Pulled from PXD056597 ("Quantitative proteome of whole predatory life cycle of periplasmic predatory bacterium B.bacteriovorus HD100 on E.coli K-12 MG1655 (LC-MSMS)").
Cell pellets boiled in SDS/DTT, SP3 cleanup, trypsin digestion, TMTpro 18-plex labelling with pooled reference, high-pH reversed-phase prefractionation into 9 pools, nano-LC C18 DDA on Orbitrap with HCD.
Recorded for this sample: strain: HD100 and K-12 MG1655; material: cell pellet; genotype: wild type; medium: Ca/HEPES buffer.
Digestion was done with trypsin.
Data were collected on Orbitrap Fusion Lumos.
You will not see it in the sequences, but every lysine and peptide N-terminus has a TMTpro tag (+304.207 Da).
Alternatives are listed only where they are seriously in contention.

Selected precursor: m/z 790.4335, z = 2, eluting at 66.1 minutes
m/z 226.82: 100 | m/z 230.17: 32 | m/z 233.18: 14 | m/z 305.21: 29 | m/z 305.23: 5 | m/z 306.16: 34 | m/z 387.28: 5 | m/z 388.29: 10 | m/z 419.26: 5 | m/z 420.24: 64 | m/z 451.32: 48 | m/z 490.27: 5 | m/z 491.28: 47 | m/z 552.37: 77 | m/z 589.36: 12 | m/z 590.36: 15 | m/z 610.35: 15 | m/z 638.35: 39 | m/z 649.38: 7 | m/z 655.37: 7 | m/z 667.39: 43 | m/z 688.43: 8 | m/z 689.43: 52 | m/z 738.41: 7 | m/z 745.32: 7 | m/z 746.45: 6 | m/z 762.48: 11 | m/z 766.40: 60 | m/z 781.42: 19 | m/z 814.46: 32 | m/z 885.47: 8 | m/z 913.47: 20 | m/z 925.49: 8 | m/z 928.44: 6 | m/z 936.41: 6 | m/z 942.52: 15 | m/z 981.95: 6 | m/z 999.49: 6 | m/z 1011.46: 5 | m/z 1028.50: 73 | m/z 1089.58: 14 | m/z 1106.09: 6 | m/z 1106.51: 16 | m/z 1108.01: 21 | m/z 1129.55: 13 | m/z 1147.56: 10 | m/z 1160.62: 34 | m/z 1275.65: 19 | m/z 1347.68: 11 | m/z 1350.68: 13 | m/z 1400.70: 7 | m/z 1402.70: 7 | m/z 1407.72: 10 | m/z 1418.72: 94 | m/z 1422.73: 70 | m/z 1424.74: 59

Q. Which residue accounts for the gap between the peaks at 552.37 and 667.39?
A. Measured gap 115.02 versus residue mass 115.03: a match to aspartate (D).

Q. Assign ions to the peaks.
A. 451.32: y(1) +K | 552.37: y(2) +T | 667.39: y(3) +D | 814.46: y(4) +F | 942.52: y(5) +Q | 1089.58: y(6) +F | 1160.62: y(7) +A | 420.24: b(1) +D | 491.28: b(2) +A | 638.35: b(3) +F | 766.40: b(4) +Q | 913.47: b(5) +F | 1028.50: b(6) +D | 1129.55: b(7) +T | 649.38: y(3)-H2O | 925.49: y(5)-NH3 | 1011.46: b(6)-NH3 | 610.35: a(3) | 738.41: a(4) | 885.47: a(5) | 781.42: precursor-H2O++ | 305.21: tag ion

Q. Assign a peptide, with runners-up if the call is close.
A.
  DAFQFDTK - 99%